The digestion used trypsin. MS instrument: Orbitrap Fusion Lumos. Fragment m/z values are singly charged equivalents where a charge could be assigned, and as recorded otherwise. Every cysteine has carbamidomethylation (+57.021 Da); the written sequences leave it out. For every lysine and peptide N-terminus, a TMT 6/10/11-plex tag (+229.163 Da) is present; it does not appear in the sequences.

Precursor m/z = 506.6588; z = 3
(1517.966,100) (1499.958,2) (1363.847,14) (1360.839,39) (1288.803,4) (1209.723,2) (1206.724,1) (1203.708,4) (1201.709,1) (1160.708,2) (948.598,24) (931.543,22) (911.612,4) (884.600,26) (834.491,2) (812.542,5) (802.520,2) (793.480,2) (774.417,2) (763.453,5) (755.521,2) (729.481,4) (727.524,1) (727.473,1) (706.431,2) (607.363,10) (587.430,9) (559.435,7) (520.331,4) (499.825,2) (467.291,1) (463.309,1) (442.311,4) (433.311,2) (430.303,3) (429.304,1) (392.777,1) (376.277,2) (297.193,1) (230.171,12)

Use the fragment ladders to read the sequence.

The precursor has m/z 506.6588 and charge 3+, which gives a neutral mass of 1516.955 Da.

y series from the C-terminal end, starting value H2O + H+ (19.018):
y1 376.277: +357.259 = K(+229.16)
y2 463.309: +87.032 = S
y3 520.331: +57.022 = G
y4 607.363: +87.032 = S
y5 706.431: +99.068 = V
y6 763.453: +57.022 = G
y7 834.491: +71.038 = A
y8 931.543: +97.052 = P
Gap between the last y ion and the whole peptide (MH+): 586.42 = K(+229.16) with the terminal +229.16

b series, read from the N-terminus, starting from a proton (1.007):
b1 587.430: +586.423 = K(+229.16) with the terminal +229.16
b3 755.521: +168.091 = a gap that fits A + P (order open)
b4 812.542: +57.021 = G
b5 911.612: +99.070 = V

The matching sequence is KPAGVSGSK, which has a calculated mass of 1516.955 Da.

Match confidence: near certain, 99%
Annotated peaks: 230.171 -> cleaved tag; 376.277 -> y1; 463.309 -> y2; 499.825 -> b6^2; 520.331 -> y3; 559.435 -> a1; 587.430 -> b1; 607.363 -> y4; 706.431 -> y5; 727.524 -> a3; 755.521 -> b3; 763.453 -> y6; 812.542 -> b4; 834.491 -> y7; 911.612 -> b5; 931.543 -> y8; 1517.966 -> prec